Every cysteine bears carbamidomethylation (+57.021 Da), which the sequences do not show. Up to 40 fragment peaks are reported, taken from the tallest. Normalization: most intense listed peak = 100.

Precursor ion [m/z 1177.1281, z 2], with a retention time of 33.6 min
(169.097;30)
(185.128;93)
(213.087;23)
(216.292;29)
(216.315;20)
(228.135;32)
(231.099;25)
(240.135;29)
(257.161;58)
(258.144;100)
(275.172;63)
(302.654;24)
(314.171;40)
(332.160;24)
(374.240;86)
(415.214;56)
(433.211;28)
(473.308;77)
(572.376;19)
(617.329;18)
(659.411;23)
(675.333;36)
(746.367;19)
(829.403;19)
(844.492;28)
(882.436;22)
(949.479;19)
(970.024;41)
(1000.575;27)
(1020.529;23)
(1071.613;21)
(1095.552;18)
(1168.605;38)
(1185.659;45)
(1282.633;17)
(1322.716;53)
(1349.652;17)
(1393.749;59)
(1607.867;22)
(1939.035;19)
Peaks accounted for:
mz,ion
275.172,y2 +QK
374.240,y3 +V
473.308,y4 +V
572.376,y5 +V
659.411,y6 +S
844.492,y8 +NA
1000.575,y10 +GV
1071.613,y11 +A
1185.659,y12 +N
1322.716,y13 +H
1393.749,y14 +A
1607.867,y16 +TI
1939.035,y19 +PAY
970.024,y19(2+)
185.128,b2 +AL
314.171,b3 +E
415.214,b4 +T
746.367,b7 +PAY
1168.605,b11
1282.633,b12 +N
257.161,y2-H2O
258.144,y2-NH3
829.403,b8-H2O
882.436,b18-H2O(2+)
1095.552,b22-NH3(2+)
169.097,PA internal
213.087,ET-H2O internal
228.135,VQ internal
231.099,ET internal
332.160,PAY internal
433.211,TPAY internal
617.329,PAYTIA internal
Best candidate: ALETPAYTIAHNAGVNASVVVQK [confident, 99%]
Calculated mass: 2352.2438 Da
Precursor mass error: -0.9 ppm
Bond coverage: 15 of 22
Protein: Heat shock protein 60 (EmuJ_001190900, A0A068XUP7)
Position in protein: 467-489
Protein's organism: Echinococcus multilocularis
Measured neutral mass: 2352.242 Da

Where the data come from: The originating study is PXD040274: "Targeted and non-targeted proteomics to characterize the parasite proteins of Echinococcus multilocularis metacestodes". Species sampled: Echinococcus multilocularis. Sample details: material: metacestode vesicle tissue; method: nanoLC C18, Q Exactive, data-dependent label-free. Proteins were subjected to digestion with trypsin. The experiment used HCD for fragmentation.